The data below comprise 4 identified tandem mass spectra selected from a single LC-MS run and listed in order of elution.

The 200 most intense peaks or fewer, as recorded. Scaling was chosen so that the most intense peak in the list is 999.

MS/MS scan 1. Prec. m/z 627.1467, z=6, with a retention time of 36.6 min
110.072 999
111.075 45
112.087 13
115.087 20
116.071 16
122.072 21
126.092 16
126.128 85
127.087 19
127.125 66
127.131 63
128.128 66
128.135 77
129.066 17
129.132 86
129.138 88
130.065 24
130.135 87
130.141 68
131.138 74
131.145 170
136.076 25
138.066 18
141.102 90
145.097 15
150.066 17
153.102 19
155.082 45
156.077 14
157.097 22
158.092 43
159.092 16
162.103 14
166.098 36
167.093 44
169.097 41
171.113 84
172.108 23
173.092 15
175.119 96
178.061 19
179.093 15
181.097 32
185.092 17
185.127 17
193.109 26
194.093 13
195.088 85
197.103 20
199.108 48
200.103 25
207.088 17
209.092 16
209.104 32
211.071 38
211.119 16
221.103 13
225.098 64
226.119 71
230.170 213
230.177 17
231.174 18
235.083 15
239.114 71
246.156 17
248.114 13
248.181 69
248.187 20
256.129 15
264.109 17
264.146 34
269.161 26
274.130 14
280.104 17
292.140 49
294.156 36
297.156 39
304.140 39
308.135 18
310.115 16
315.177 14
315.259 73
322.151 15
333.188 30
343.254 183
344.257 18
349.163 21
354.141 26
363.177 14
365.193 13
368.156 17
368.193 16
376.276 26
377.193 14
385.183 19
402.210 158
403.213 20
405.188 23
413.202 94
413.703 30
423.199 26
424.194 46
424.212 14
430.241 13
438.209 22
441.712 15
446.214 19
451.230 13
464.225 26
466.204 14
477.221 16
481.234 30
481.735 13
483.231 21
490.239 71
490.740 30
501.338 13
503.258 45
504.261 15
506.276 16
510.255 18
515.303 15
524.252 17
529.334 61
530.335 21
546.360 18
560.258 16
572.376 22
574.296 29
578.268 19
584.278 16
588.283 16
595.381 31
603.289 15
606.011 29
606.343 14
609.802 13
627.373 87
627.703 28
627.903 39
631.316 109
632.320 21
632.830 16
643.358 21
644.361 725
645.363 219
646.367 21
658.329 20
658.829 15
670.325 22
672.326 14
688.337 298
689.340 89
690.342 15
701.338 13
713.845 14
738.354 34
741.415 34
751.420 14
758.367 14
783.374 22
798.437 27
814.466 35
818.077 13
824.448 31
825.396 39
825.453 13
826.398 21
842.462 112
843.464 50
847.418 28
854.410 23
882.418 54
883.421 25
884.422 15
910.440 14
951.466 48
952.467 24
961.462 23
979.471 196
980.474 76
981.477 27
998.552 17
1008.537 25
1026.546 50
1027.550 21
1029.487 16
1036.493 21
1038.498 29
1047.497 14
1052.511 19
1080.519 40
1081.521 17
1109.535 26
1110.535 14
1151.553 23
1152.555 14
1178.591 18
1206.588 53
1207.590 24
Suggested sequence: [TMT6plex]-IWDPTPSHTPAGAATPGRGDTPGHATPGHGGATS[Dehydrated]SAR
Estimated confidence: 0.85
Calculated mass: 3756.8308 Da
Precursor neutral mass: 3756.837 Da
Peak assignments:
- imm H, 110.072
- b3, 644.361
- y8, 688.337
- b3 isotope, 645.363
- tag ion, 230.170
- y11, 979.471
- b1, 343.254
- tag reporter, 131.145
- y4, 402.210
- b5, 842.462
- y7, 631.316
- y1, 175.119
- y9++, 413.202
- int PA-CO, 141.102
- y8 isotope, 689.340
- tag reporter, 129.138
- tag reporter, 130.135
- tag reporter, 129.132
- int GH, 195.088
- tag reporter, 126.128
- int PT-CO, 171.113
- tag reporter, 128.135
- y11 isotope, 980.474
- tag reporter, 131.138
- a1, 315.259
- int HT, 239.114
- y11++, 490.239
- int PAG, 226.119
- tag reporter, 130.141
- tag reporter, 128.128
- tag reporter, 127.125
- int SH, 225.098
- tag reporter, 127.131
- b2, 529.334
- y10, 882.418
- b5 isotope, 843.464
- b7, 1026.546
- int PGH, 292.140
- int PT, 199.108
- imm H isotope, 111.075
- y5, 503.258
- int PG, 155.082
- int GH-CO, 167.093
- y1-NH3, 158.092
- int PA, 169.097
- y12, 1080.519
- int PSH-H2O, 304.140
- y9, 825.396
- int PAGA, 297.156
- a5, 814.466
- b4, 741.415
- int PT-H2O, 181.097
- int HA, 209.104
- b5-H2O, 824.448
- y3, 333.188
- y9++ isotope, 413.703
- y11-H2O++, 481.234
- y11++ isotope, 490.740
- y6, 574.296
- y11 2nd isotope, 981.477
- int TPSH, 423.199
- int PGHAT, 464.225
- b7-H2O, 1008.537
- int AGA, 200.103
- y10 isotope, 883.421
- y11-H2O, 961.462
- y13, 1151.553
- y8-H2O, 670.325
- int PS-CO, 157.097
- b2 isotope, 530.335
- b3 2nd isotope, 646.367
- int PGHG, 349.163
- int PGRGD, 483.231
- y7 isotope, 632.320
- b7 isotope, 1027.550
- y9 isotope, 826.398
- y4 isotope, 403.213
- int SH-CO, 197.103
- int PG-CO, 127.087
- y4-NH3, 385.183
- tag ion isotope, 231.174
- b1 isotope, 344.257
- int AG, 129.066
- y12 isotope, 1081.521
- a7, 998.552
- int SH-H2O, 207.088
- int PS, 185.092
- y2, 246.156
- int HT-CO, 211.119
- b9++, 632.830
- int PAGAA, 368.193
- int PGHGGA, 477.221
- imm W, 159.092
- int PGRGDT, 584.278
- y10++, 441.712
- y5 isotope, 504.261
- int AT-CO, 145.097
- int PSH, 322.151
- int AT, 173.092
- int TPG, 256.129
- y8 2nd isotope, 690.342
- y10 2nd isotope, 884.422
- y13 isotope, 1152.555
- int PGHA, 363.177
- y3-H2O, 315.177
- y11-H2O++ isotope, 481.735
- int HT-H2O, 221.103
- imm R-NH3, 112.087
- a2, 501.338
- b5-H2O isotope, 825.453

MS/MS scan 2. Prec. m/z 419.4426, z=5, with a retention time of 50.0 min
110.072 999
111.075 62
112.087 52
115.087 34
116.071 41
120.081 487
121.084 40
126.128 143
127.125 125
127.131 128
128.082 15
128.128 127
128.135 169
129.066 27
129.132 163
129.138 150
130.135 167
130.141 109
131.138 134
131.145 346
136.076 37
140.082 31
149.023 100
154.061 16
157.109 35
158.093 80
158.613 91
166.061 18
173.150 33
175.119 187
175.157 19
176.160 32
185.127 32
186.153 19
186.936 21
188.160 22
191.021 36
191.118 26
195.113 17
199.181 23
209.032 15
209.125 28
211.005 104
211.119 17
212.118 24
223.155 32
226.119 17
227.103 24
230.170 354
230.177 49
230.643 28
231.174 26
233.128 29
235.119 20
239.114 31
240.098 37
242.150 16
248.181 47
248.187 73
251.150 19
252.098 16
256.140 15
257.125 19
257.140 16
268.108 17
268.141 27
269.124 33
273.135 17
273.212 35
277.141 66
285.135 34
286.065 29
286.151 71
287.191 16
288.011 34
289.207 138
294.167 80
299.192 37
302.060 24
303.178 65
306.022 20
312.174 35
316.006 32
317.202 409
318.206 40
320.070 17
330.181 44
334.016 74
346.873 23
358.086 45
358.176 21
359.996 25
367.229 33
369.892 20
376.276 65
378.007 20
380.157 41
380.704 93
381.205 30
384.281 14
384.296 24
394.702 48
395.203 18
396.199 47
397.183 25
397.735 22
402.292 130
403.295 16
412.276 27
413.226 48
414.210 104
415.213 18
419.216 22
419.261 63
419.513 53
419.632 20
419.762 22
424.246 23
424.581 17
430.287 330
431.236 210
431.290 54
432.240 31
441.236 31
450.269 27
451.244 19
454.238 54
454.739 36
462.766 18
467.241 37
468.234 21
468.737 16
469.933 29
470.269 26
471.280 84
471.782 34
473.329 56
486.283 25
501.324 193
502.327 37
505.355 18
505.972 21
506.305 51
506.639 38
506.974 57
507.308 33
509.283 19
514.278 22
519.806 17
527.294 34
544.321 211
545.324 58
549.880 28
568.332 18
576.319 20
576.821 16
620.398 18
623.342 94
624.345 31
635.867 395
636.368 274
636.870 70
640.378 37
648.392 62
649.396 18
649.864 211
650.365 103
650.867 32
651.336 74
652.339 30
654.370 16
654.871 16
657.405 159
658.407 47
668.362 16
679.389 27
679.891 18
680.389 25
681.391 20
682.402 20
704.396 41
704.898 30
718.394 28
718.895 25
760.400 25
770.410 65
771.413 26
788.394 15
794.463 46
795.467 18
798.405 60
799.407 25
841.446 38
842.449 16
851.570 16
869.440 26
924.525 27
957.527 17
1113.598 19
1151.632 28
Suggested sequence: [TMT6plex]-SLAFHRPPYHLLQQR selected as M+1
Estimated confidence: 0.99
Calculated mass: 2091.1693 Da
Precursor neutral mass: 2092.177 Da (M+1 peak)
Peak assignments:
- imm H, 110.072
- imm F, 120.081
- b1, 317.202
- tag ion, 230.170
- tag reporter, 131.145
- b2, 430.287
- y4, 544.321
- b9++, 649.864
- y3, 431.236
- b3, 501.324
- y1, 175.119
- tag reporter, 128.135
- tag reporter, 130.135
- tag reporter, 129.132
- y5, 657.405
- tag reporter, 129.138
- tag reporter, 126.128
- a1, 289.207
- tag reporter, 131.138
- a2, 402.292
- tag reporter, 127.131
- tag reporter, 128.128
- tag reporter, 127.125
- tag reporter, 130.141
- y3-NH3, 414.210
- b9++ isotope, 650.365
- b6++, 471.280
- int HR, 294.167
- y1-NH3, 158.093
- y2-NH3, 286.151
- y2, 303.178
- b4, 648.392
- imm H isotope, 111.075
- y4 isotope, 545.324
- a3, 473.329
- b2 isotope, 431.290
- imm R-NH3, 112.087
- y3-H2O, 413.226
- y5 isotope, 658.407
- y6, 794.463
- imm F isotope, 121.084
- b1 isotope, 318.206
- b3 isotope, 502.327
- y5-NH3, 640.378
- imm Y, 136.076
- y1-H2O, 157.109
- y4-NH3, 527.294
- b6++ isotope, 471.782
- int FH, 285.135
- b9++ 2nd isotope, 650.867
- int HL-CO, 223.155
- int LA, 185.127
- y3 isotope, 432.240
- int FHR, 441.236
- y9, 1151.632
- b10++, 718.394
- b2-H2O, 412.276
- b6-NH3, 924.525
- tag ion isotope, 231.174
- b10++ isotope, 718.895
- b7+++, 346.873
- y6++, 397.735
- int RPPY, 514.278
- int PPY, 358.176
- y9++, 576.319
- int HL, 251.150
- int QQ, 257.125
- y6 isotope, 795.467
- y3-NH3 isotope, 415.213
- a4, 620.398
- b4 isotope, 649.396
- b6-NH3++, 462.766
- b8++, 568.332
- int PP, 195.113
- y7, 957.527
- b7++, 519.806
- int FH-CO, 257.140
- y9++ isotope, 576.821
- a2 isotope, 403.295
- y10++ isotope, 654.871
- int LQ, 242.150
- y10++, 654.370

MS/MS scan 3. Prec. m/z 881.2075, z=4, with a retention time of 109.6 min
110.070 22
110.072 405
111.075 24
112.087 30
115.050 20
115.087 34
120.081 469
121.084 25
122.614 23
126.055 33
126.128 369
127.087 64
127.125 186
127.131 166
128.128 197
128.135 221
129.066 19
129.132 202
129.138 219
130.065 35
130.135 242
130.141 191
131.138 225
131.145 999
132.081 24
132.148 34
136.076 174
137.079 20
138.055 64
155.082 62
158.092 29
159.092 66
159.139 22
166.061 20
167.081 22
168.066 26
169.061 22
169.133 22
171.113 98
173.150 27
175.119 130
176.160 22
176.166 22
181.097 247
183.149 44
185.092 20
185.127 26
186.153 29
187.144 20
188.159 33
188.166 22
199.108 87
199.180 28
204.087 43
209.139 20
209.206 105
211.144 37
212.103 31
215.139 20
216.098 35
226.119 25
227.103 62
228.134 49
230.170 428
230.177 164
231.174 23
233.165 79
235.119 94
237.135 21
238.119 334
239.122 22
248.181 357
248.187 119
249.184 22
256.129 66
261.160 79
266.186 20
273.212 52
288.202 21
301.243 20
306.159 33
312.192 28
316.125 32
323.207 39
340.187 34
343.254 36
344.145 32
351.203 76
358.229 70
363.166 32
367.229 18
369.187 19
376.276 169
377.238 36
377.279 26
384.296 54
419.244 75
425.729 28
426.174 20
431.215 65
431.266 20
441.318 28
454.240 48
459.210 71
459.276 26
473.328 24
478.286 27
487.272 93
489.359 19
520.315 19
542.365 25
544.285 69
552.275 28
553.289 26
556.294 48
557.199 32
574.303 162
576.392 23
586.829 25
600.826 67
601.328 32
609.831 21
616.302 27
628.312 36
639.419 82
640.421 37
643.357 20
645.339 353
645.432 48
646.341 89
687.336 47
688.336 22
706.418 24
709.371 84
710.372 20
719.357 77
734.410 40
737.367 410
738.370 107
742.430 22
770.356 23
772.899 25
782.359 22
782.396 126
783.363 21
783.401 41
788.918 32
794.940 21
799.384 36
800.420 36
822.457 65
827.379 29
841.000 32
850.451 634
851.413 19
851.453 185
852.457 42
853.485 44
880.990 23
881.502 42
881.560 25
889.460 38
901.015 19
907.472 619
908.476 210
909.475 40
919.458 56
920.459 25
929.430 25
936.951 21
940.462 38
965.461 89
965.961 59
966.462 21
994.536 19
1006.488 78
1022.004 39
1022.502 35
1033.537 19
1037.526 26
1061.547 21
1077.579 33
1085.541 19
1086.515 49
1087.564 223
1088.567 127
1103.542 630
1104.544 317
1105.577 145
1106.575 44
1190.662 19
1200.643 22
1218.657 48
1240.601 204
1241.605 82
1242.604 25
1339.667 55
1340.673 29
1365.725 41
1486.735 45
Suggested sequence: [TMT6plex]-QESYLGPTLFLLGGNSQFVHPSHHPEIMR selected as M+1
Estimated confidence: 0.99
Calculated mass: 3519.7924 Da
Precursor neutral mass: 3520.801 Da (M+1 peak)
Peak assignments:
- tag reporter, 131.145
- b5, 850.451
- y9, 1103.542
- b6, 907.472
- imm F, 120.081
- tag ion, 230.170
- b4, 737.367
- imm H, 110.072
- tag reporter, 126.128
- y5, 645.339
- int GPT-H2O, 238.119
- y9 isotope, 1104.544
- int PT-H2O, 181.097
- tag reporter, 130.135
- tag reporter, 131.138
- b8-H2O, 1087.564
- tag reporter, 128.135
- tag reporter, 129.138
- b6 isotope, 908.476
- y10, 1240.601
- tag reporter, 129.132
- tag reporter, 128.128
- tag reporter, 130.141
- tag reporter, 127.125
- b5 isotope, 851.453
- imm Y, 136.076
- tag reporter, 127.131
- b3, 574.303
- b8, 1105.577
- y1, 175.119
- b8-H2O isotope, 1088.567
- y6, 782.396
- b4 isotope, 738.370
- int LG, 171.113
- int HP, 235.119
- b2, 487.272
- y5 isotope, 646.341
- y17++, 965.461
- int PT, 199.108
- a4, 709.371
- y10 isotope, 1241.605
- int LF, 261.160
- int LF-CO, 233.165
- y8, 1006.488
- y3, 419.244
- int HPSH, 459.210
- b1, 358.229
- int GPT, 256.129
- a5, 822.457
- int GP-CO, 127.087
- int GP, 155.082
- int PE, 227.103
- y17++ isotope, 965.961
- y7, 919.458
- y11, 1339.667
- y9-NH3, 1086.515
- int LGG, 228.134
- b9, 1218.657
- b3-H2O, 556.294
- y12, 1486.735
- b8 isotope, 1106.575
- b5 2nd isotope, 852.457
- b10, 1365.725
- y6 isotope, 783.401
- b6 2nd isotope, 909.475
- y18++, 1022.004
- b6-H2O, 889.460
- y13-NH3++, 799.384
- y5-NH3, 628.312
- y18++ isotope, 1022.502
- int SQ, 216.098
- tag reporter isotope, 132.148
- int PEI, 340.187
- a8, 1077.579
- y2, 306.159
- int GGNS, 316.125
- int SQF, 363.166
- imm R-NH3, 112.087
- y1-NH3, 158.092
- y11 isotope, 1340.673
- int PTL, 312.192
- y9++, 552.275
- a2, 459.276
- y10 2nd isotope, 1242.604
- imm F isotope, 121.084
- y7 isotope, 920.459
- imm H isotope, 111.075
- tag ion isotope, 231.174
- int GPT-H2O isotope, 239.122
- b9-H2O, 1200.643
- int PS-H2O, 167.081
- y16++, 936.951
- y17++ 2nd isotope, 966.462
- int VH, 237.135
- int GG, 115.050
- int FLLG, 431.266
- int VH-CO, 209.139
- int PS, 185.092
- imm Y isotope, 137.079
- int TL, 215.139
- a4 isotope, 710.372
- int TL-CO, 187.144
- a9, 1190.662
- y9-H2O, 1085.541
- y14++, 851.413

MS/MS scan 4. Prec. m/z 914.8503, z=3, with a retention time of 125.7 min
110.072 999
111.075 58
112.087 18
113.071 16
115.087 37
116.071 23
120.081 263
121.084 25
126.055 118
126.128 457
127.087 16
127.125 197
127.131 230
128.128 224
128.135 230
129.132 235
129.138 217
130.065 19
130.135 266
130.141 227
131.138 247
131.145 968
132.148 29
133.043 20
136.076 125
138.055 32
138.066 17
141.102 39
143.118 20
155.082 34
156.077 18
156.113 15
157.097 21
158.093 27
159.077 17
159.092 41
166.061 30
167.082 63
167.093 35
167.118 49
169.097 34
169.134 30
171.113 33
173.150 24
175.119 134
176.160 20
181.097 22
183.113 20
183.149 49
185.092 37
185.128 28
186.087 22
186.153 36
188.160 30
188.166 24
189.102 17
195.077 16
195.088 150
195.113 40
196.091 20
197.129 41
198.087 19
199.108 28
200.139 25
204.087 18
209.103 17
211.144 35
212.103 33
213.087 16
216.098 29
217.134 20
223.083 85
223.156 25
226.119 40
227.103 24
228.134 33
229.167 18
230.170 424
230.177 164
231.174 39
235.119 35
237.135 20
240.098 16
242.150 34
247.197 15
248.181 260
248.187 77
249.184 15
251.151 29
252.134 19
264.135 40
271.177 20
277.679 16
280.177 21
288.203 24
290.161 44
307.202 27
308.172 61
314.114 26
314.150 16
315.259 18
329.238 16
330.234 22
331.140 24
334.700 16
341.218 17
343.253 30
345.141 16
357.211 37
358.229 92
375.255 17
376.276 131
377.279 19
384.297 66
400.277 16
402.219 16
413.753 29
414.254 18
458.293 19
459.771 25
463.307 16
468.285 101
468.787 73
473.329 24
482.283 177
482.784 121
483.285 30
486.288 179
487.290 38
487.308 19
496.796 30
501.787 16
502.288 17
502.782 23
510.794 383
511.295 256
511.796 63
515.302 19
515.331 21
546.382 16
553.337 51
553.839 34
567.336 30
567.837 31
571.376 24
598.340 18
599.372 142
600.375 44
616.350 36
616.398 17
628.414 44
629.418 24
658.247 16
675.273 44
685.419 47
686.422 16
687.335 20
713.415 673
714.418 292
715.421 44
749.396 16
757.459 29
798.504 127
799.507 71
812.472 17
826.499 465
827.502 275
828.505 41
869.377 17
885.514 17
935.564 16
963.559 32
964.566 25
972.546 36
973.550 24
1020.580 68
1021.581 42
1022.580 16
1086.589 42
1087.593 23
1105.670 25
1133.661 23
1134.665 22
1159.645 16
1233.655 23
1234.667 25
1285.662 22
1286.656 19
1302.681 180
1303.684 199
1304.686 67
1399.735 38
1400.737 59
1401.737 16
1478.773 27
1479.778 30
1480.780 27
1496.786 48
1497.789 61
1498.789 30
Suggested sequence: [TMT6plex]-QQLNIHGLLPPS[Dehydrated]FNSQEIQVLR
Estimated confidence: 0.90
Calculated mass: 2741.5180 Da
Precursor neutral mass: 2741.529 Da
Peak assignments:
- imm H, 110.072
- tag reporter, 131.145
- b4, 713.415
- b5, 826.499
- tag reporter, 126.128
- tag ion, 230.170
- b7++, 510.794
- b4 isotope, 714.418
- b5 isotope, 827.502
- tag reporter, 130.135
- imm F, 120.081
- b7++ isotope, 511.295
- tag reporter, 131.138
- tag reporter, 129.132
- tag reporter, 127.131
- tag reporter, 128.135
- tag reporter, 130.141
- tag reporter, 128.128
- tag reporter, 129.138
- y11 isotope, 1303.684
- tag reporter, 127.125
- y11, 1302.681
- b2, 486.288
- b6++, 482.283
- int HG, 195.088
- b3, 599.372
- y1, 175.119
- a5, 798.504
- b6++ isotope, 482.784
- b1, 358.229
- a5 isotope, 799.507
- b7, 1020.580
- y11 2nd isotope, 1304.686
- b7++ 2nd isotope, 511.796
- int PS[Dehydrated], 167.082
- y13 isotope, 1497.789
- int IHG, 308.172
- y12 isotope, 1400.737
- imm H isotope, 111.075
- int PP-CO, 167.118
- int LP-CO, 183.149
- y13, 1496.786
- a4, 685.419
- y5, 628.414
- b3 isotope, 600.375
- b4 2nd isotope, 715.421
- b7 isotope, 1021.581
- y9, 1086.589
- b5 2nd isotope, 828.505
- int PPS[Dehydrated], 264.135
- int PP, 195.113
- tag ion isotope, 231.174
- b2 isotope, 487.290
- y12, 1399.735
- y8, 972.546
- int HG-CO, 167.093
- int LP, 211.144
- int QL, 242.150
- int GL, 171.113
- int LN, 228.134
- b6, 963.559
- b8++ isotope, 567.837
- y13-H2O isotope, 1479.778
- y13 2nd isotope, 1498.789
- b8++, 567.336
- b6++ 2nd isotope, 483.285
- int SQ, 216.098
- int IH, 251.151
- tag reporter isotope, 132.148
- y6, 757.459
- y13-H2O 2nd isotope, 1480.780
- y1-NH3, 158.093
- y13-H2O, 1478.773
- y10 isotope, 1234.667
- int IH-CO, 223.156
- int LN-CO, 200.139
- b6 isotope, 964.566
- imm F isotope, 121.084
- a8, 1105.670
- y2, 288.203
- y8 isotope, 973.550
- y5 isotope, 629.418
- a3, 571.376
- int S[Dehydrated]FN, 331.140
- b8, 1133.661
- y10, 1233.655
- y9 isotope, 1087.593
- y11-NH3, 1285.662
- a1, 330.234
- b8 isotope, 1134.665
- y4, 515.331
- y2-NH3, 271.177
- int GL-CO, 143.118
- int HG isotope, 196.091
- y11-NH3 isotope, 1286.656
- a2, 458.293
- int SQ-H2O, 198.087
- imm R-NH3, 112.087
- y7, 885.514
- int LNI, 341.218
- b7-H2O++ isotope, 502.288
- a4 isotope, 686.422
- int PS[Dehydrated]F, 314.150
- b7-H2O++, 501.787
- b7 2nd isotope, 1022.580
- y12 2nd isotope, 1401.737
- int SQE, 345.141
- a6, 935.564

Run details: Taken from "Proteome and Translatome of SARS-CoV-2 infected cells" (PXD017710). Derived from Homo sapiens. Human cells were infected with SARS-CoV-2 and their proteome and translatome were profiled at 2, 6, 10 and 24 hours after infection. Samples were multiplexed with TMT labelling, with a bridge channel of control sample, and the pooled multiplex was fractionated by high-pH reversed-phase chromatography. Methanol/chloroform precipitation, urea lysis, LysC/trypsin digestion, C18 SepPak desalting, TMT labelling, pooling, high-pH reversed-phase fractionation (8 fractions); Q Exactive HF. Conditions of this sample: run type: fraction series; material: cells; fraction: 8. Digestion: trypsin. Mass spectrometer: Q Exactive HF. Fragmentation method: HCD.